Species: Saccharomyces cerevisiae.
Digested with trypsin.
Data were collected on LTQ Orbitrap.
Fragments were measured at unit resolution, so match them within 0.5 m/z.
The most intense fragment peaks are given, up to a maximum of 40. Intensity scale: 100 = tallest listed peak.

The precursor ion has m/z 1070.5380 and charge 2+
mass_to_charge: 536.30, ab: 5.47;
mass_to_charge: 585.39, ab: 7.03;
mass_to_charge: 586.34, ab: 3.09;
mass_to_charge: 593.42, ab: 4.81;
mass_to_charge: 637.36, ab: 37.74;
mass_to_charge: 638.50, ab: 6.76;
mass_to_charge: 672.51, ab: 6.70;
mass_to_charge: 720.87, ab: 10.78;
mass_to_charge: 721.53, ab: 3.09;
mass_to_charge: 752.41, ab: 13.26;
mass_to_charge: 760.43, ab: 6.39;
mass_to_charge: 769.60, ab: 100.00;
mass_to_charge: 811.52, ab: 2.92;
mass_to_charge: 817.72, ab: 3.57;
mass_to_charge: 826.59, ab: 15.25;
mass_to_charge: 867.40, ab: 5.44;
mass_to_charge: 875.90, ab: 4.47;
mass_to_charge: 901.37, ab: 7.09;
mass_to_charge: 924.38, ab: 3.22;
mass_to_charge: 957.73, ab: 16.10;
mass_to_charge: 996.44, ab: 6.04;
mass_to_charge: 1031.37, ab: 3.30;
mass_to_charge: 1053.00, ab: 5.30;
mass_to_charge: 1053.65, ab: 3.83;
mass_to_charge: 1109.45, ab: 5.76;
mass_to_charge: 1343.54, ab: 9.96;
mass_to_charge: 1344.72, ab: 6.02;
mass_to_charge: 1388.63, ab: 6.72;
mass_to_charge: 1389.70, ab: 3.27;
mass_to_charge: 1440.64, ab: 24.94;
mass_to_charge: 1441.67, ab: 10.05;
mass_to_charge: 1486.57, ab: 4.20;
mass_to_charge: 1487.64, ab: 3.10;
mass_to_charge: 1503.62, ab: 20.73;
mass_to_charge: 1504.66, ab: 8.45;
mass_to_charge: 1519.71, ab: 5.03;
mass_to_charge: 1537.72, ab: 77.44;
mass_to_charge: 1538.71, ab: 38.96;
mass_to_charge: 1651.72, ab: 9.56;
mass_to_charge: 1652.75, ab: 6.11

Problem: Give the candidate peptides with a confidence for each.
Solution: LLYVNPPPHLEDDTPYTR [99%]

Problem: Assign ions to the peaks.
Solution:
  536.30 y4
  637.36 y5
  752.41 y6
  867.40 y7
  996.44 y8
  1109.45 y9
  1343.54 y11
  1440.64 y12
  720.87 y12^2
  1537.72 y13
  769.60 y13^2
  1651.72 y14
  826.59 y14^2
  875.90 y15^2
  957.73 y16^2
  1388.63 b12
  1503.62 b13
  1519.71 y13-H2O
  760.43 y13-H2O^2
  585.39 b5-H2O
  1486.57 b13-NH3
  638.50 y5 M+1
  1344.72 y11 M+1
  1389.70 b12 M+1
  1441.67 y12 M+1
  1487.64 b13-NH3 M+1
  1504.66 b13 M+1
  1538.71 y13 M+1
  1652.75 y14 M+1

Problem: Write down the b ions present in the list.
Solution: b12 and b13.

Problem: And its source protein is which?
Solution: Large subunit GTPase 1 (LSG1, P53145), residues 496 to 513.

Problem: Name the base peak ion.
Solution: m/z 769.60 is assigned as y13^2, that is, the last 13 residues (PPPHLEDDTPYTR), charge 2+.